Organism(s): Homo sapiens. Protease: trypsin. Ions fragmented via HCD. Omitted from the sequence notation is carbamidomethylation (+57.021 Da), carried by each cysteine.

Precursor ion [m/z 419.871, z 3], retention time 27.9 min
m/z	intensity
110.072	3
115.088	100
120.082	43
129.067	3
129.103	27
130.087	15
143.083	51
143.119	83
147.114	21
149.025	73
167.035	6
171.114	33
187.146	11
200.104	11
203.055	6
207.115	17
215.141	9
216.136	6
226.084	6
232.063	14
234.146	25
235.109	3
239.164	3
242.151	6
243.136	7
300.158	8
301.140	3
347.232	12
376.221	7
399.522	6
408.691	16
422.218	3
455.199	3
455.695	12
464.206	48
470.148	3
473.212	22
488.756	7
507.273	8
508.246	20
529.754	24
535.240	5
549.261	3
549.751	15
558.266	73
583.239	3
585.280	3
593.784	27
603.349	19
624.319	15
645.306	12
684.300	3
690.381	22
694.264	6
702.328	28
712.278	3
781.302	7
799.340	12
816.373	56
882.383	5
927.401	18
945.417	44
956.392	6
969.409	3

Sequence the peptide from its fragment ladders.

In neutral form, the 3+ precursor at m/z 419.871 has a mass of 1256.591 Da.

With water plus a proton (19.018) as the starting point, the y ladder from the C-terminus reads:
y1 147.114: +128.096 = K
y2 234.146: +87.032 = S
y3 347.232: +113.086 = L/I
y? 816.373: +469.141 = a stretch of undetermined residues
y? 945.417: +129.044 = E
From the last y ion up to MH+: 312.18 = a stretch of undetermined residues

Starting from a proton (1.007), the b series reads from the N-terminus:
b2 143.083: +142.076 = maybe A + A
b3 200.104: +57.021 = G

Given the precursor mass, the b ion at 200.104 and the y ion at 945.417 break bonds that are 113.08 apart: L/I

So far the sequence reads {142.076}GLE{469.141}LSK, with masses in place of the unread parts. I and L are not distinguished.

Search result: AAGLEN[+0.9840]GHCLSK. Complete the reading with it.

The gap of 142.076 is AA, calculated 142.074.
The gap of 469.141 is N[+0.9840]GHC[+57.0215], calculated 469.138.
Whole peptide: calculated 1256.582 Da, measured 1256.591.

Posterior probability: 99%
Peak annotations:
* 147.114 = y1
* 234.146 = y2
* 347.232 = y3
* 816.373 = y7
* 408.691 = y7 2+
* 945.417 = y8
* 473.212 = y8 2+
* 529.754 = y9 2+
* 558.266 = y10 2+
* 593.784 = y11 2+
* 143.083 = b2
* 200.104 = b3
* 129.103 = y1-H2O
* 130.087 = y1-NH3
* 216.136 = y2-H2O
* 799.340 = y7-NH3
* 927.401 = y8-H2O
* 464.206 = y8-H2O 2+
* 549.261 = y10-H2O 2+
* 549.751 = y10-NH3 2+
* 115.088 = a2
* 129.067 = int. AG
* 143.119 = int. GL-CO
* 171.114 = int. GL
* 215.141 = int. LE-CO
* 242.151 = int. AGL
* 243.136 = int. LE
* 300.158 = int. GLE
* 470.148 = int. N[+0.9840]GHC
* 110.072 = Imm-H